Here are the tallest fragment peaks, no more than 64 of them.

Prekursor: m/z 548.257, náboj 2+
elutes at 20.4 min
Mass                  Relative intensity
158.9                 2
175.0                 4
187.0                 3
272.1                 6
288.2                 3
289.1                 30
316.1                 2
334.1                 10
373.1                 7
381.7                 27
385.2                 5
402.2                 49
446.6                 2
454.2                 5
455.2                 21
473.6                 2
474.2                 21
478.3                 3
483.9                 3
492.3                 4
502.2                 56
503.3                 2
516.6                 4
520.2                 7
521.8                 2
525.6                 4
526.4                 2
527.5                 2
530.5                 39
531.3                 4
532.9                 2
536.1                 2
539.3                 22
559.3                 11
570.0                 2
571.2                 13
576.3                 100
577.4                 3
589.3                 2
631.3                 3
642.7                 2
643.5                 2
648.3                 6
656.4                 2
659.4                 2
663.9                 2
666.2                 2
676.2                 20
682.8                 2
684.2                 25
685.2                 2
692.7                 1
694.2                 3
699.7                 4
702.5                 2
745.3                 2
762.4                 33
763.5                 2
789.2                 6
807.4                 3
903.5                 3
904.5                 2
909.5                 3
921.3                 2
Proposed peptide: EGFWC[Propionamide]LNR (90%)
Modifications: propionamide on C5
Elemental formula: C49H70N14O13S
Calculated mass: 1094.4967 Da
Matched intensity: 70%
Bonds covered: 7 of 7
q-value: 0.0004
Measured neutral mass: 1094.499 Da
Explained peaks: {"y1": 175.0, "b2": 187.0, "y2-17": 272.1, "y2": 289.1, "b3-18": 316.1, "b3": 334.1, "y5^2": 381.7, "y3-17": 385.2, "y3": 402.2, "y6^2": 455.2, "y7^2": 483.9, "a4": 492.3, "b4-18": 502.2, "b4-18 13C": 503.3, "b4": 520.2, "precursor-18^2": 539.3, "y4-17": 559.3, "y4": 576.3, "y4 13C": 577.4, "b5-18": 676.2, "b5": 694.2, "y5-17": 745.3, "y5": 762.4, "y5 13C": 763.5, "b6": 807.4, "b7-18": 903.5, "y6": 909.5}

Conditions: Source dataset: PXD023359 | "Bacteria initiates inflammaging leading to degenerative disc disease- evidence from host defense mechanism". Sample origin: Homo sapiens. Digestion of the proteins employed trypsin. Peptides were fragmented with CID and the spectra were recorded on LTQ Orbitrap Velos. Fragment masses are of low resolution, good to about 0.5 m/z.